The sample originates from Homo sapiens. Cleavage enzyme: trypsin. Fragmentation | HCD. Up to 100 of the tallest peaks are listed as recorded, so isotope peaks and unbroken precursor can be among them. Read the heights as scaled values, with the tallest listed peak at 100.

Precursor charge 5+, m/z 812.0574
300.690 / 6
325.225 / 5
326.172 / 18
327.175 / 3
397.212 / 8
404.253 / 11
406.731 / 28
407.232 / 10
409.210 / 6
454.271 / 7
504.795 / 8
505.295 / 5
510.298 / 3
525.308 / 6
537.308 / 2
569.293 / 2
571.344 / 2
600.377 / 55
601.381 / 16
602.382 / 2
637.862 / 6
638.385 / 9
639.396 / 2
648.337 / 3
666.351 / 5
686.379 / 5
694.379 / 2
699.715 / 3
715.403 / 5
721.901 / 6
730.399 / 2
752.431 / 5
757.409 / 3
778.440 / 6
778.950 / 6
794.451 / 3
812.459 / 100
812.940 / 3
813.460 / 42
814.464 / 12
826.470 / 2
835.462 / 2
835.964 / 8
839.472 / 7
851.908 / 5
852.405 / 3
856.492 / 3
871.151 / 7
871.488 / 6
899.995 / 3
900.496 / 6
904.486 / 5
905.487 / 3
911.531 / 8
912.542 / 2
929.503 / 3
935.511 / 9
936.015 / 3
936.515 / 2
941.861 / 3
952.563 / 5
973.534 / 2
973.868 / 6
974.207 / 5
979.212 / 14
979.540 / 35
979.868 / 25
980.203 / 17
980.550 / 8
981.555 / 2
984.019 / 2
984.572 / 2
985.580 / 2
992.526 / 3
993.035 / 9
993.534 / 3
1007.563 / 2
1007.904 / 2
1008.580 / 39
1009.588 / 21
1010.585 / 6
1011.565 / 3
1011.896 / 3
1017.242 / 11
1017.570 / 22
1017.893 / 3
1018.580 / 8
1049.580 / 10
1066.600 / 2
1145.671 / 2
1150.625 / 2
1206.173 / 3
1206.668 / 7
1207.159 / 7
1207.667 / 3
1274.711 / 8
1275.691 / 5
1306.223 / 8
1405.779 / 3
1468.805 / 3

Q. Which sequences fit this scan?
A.
* KISELDAFLKEPALNEANLSNLKAPLDIPVPDPVKEK	confident, 99%

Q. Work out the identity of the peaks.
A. 404.253 [y3], 600.377 [y5], 300.690 [y5 2+], 715.403 [y6], 406.731 [y7 2+], 911.531 [y8], 1008.580 [y9], 504.795 [y9 2+], 571.344 [b5], 686.379 [b6], 757.409 [b7], 904.486 [b8], 1017.570 [b9], 1145.671 [b10], 1274.711 [b11], 637.862 [b11 2+], 721.901 [b13 2+], 778.440 [b14 2+], 835.462 [b15 2+], 899.995 [b16 2+], 935.511 [b17 2+], 992.526 [b18 2+], 699.715 [b19 3+], 1206.173 [b22 2+], 979.212 [b27 3+], 794.451 [y7-H2O], 826.470 [b15-H2O 2+], 984.019 [b18-NH3 2+], 325.225 [internal-PVK], 326.172 [internal-PLD], 397.212 [internal-APLD], 409.210 [internal-PVPD], 454.271 [internal-PVKE], 537.308 [internal-PDPVK], 666.351 [internal-PDPVKE], 327.175 [internal-PLD isotope], 407.232 [y7 2+ isotope], 505.295 [y9 2+ isotope], 601.381 [y5 isotope], 602.382 [y5 2nd isotope], 900.496 [b16 2+ isotope], 905.487 [b8 isotope], 912.542 [y8 isotope], 936.015 [b17 2+ isotope], 936.515 [b17 2+ 2nd isotope], 979.540 [b27 3+ isotope], 979.868 [b27 3+ 2nd isotope], 980.203 [b27 3+ 3rd isotope], 1009.588 [y9 isotope], 1010.585 [y9 2nd isotope], 1018.580 [b9 isotope], 1206.668 [b22 2+ isotope], 1207.159 [b22 2+ 2nd isotope], 1207.667 [b22 2+ 3rd isotope]

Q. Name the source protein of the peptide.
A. Proteasome activator complex subunit 1 (PSME1, Q06323), residues 36 to 72.

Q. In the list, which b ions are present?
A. b5, b6, b7, b8, b9, b10, b11, b13, b14, b15, b16, b17, b18, b19, b22 and b27.

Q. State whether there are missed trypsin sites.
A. 4, C-terminal to K1, K10, K23 and K35.

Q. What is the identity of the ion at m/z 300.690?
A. The identity of the m/z 300.690 peak is y5 2+: the last 5 residues (PVKEK), charge 2+.